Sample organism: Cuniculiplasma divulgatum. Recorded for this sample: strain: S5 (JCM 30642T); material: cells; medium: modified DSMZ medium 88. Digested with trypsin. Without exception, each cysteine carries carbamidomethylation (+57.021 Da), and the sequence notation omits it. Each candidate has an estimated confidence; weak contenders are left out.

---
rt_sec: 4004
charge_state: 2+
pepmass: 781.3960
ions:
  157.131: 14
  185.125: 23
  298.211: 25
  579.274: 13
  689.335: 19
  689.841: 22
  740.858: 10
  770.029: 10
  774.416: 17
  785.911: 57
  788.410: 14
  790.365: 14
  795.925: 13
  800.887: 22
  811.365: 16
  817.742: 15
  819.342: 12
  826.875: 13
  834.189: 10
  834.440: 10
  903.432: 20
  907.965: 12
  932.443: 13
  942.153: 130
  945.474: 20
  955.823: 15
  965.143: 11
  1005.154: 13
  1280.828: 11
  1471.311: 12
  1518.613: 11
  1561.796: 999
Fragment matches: 903.432 y8, 689.335 y12^2+, 185.125 b2, 298.211 b3, 157.131 a2, 1561.796 parent, 689.841 y12^2+ M+1
ID: ALIPYTGFDHISVE
Confidence: 0.60